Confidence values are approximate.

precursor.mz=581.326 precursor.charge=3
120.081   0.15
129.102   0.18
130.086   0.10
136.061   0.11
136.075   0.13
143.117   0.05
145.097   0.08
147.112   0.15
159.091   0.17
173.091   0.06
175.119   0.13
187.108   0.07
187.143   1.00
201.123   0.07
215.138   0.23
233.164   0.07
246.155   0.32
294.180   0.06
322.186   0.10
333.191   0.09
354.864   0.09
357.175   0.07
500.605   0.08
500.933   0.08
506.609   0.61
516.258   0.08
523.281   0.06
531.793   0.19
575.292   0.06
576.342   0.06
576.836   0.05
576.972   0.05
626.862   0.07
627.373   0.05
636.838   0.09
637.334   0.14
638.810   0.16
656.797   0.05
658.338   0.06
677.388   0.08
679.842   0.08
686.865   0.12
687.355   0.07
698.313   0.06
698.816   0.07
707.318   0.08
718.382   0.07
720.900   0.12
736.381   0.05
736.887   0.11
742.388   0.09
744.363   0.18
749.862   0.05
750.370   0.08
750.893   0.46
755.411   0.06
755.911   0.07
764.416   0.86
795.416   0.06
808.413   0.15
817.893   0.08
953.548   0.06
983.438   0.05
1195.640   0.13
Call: TLSSTTPRPLIAGNWK (prob. 0.99)
Mods: none; Share of listed intensity explained: 38%; Cleavages seen: 8 of 15; Protein match: Triosephosphate isomerase (tpiA, Q9A733); Protein positions: 2-17; Organism: Caulobacter vibrioides; Neutral mass: 1740.956 Da; Order not fixed by the main ion series: T1-L2, P7-I11, A12-N14
Annotation: y1 147.112, y2 333.191, y5 575.292, y10^2 576.342, y11^2 626.862, y12^2 677.388, y13^2 720.900, y14^2 764.416, b2 215.138, y1-H2O 129.102, y1-NH3 130.086, y14-H2O^2 755.411, y14-NH3^2 755.911, a2 187.143, imm. W 159.091

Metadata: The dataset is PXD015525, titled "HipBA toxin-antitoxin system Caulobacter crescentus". Species of origin: Caulobacter vibrioides NA1000. Recorded for this sample: strain: NA1000; material: cells; genotype: wild type; time: exponential phase; medium: PYE; extract: SCX fraction, IMAC phosphopeptide enrichment. Digestion: trypsin. Instrument: Q Exactive; fragmentation: HCD.